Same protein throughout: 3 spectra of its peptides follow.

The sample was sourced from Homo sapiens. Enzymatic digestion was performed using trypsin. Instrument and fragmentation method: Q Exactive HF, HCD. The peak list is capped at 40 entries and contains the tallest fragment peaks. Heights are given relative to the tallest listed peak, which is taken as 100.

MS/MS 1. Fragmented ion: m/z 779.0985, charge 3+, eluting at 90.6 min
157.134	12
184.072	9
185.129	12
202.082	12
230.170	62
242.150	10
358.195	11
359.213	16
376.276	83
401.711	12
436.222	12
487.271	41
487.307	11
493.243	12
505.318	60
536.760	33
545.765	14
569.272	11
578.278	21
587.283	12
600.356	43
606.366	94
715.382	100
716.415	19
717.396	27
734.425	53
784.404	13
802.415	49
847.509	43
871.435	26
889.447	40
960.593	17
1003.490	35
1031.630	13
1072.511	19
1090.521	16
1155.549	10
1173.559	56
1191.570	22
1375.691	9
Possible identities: {"[TMT6plex]-EQLDSSNSTIAILQTEK[TMT6plex]": "near certain, 99%"}
Ion assignments:
157.134	12	internal IA-CO
184.072	9	internal SN-H2O
185.129	12	internal IA
202.082	12	internal SN
230.170	62	intact tag
242.150	10	internal QL
358.195	11	?
359.213	16	b1
376.276	83	y1
401.711	12	?
436.222	12	?
487.271	41	b2
487.307	11	y2-H2O
493.243	12	?
505.318	60	y2
536.760	33	?
545.765	14	?
569.272	11	?
578.278	21	?
587.283	12	?
600.356	43	b3
606.366	94	y3
715.382	100	b4
716.415	19	y4-H2O
717.396	27	y4-NH3
734.425	53	y4
784.404	13	b5-H2O
802.415	49	b5
847.509	43	y5
871.435	26	b6-H2O
889.447	40	b6
960.593	17	y6
1003.490	35	b7
1031.630	13	y7
1072.511	19	b8-H2O
1090.521	16	b8
1155.549	10	?
1173.559	56	b9-H2O
1191.570	22	b9
1375.691	9	b11

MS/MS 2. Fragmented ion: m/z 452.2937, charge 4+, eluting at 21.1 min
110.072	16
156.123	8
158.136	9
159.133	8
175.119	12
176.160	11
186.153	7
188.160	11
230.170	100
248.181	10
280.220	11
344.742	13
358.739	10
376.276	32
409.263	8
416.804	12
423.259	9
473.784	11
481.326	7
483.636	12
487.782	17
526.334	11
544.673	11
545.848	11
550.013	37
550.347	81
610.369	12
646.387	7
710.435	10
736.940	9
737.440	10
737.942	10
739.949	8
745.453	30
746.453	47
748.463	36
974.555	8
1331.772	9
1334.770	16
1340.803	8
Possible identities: {"[TMT6plex]-K[TMT6plex]EEEVK[TMT6plex]K[TMT6plex]": "near certain, 98%"}
Ion assignments:
110.072	16	?
156.123	8	?
158.136	9	?
159.133	8	?
175.119	12	?
176.160	11	?
186.153	7	?
188.160	11	?
230.170	100	intact tag
248.181	10	?
280.220	11	?
344.742	13	?
358.739	10	b2^2+
376.276	32	y1
409.263	8	?
416.804	12	y3^2+
423.259	9	b3^2+
473.784	11	?
481.326	7	y4^2+
483.636	12	?
487.782	17	b4^2+
526.334	11	?
544.673	11	?
545.848	11	y5^2+
550.013	37	?
550.347	81	?
610.369	12	y6^2+
646.387	7	?
710.435	10	?
736.940	9	?
737.440	10	?
737.942	10	?
739.949	8	?
745.453	30	?
746.453	47	?
748.463	36	?
974.555	8	b4
1331.772	9	?
1334.770	16	?
1340.803	8	?

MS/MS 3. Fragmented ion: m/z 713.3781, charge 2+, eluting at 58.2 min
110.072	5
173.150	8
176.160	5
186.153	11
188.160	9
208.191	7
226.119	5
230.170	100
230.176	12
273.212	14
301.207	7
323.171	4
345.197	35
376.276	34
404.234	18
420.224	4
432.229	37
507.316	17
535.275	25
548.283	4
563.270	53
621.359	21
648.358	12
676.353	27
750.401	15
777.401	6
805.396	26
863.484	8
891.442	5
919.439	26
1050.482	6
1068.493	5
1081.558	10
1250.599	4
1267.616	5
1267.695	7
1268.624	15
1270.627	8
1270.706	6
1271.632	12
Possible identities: {"[TMT6plex]-DSMIENMK[TMT6plex]": "near certain, 99%"}
Ion assignments:
110.072	5	?
173.150	8	?
176.160	5	?
186.153	11	?
188.160	9	?
208.191	7	?
226.119	5	?
230.170	100	intact tag
230.176	12	?
273.212	14	?
301.207	7	?
323.171	4	?
345.197	35	b1
376.276	34	y1
404.234	18	a2
420.224	4	?
432.229	37	b2
507.316	17	y2
535.275	25	a3
548.283	4	?
563.270	53	b3
621.359	21	y3
648.358	12	a4
676.353	27	b4
750.401	15	y4
777.401	6	a5
805.396	26	b5
863.484	8	y5
891.442	5	a6
919.439	26	b6
1050.482	6	b7
1068.493	5	?
1081.558	10	y7
1250.599	4	?
1267.616	5	?
1267.695	7	?
1268.624	15	?
1270.627	8	?
1270.706	6	?
1271.632	12	?

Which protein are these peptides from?
General vesicular transport factor p115 (USO1, O60763).

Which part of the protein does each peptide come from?
KEEEVKK (637-643), DSMIENMK (757-764), EQLDSSNSTIAILQTEK (876-892).

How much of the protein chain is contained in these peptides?
3% coverage, from 32 of 962 residues.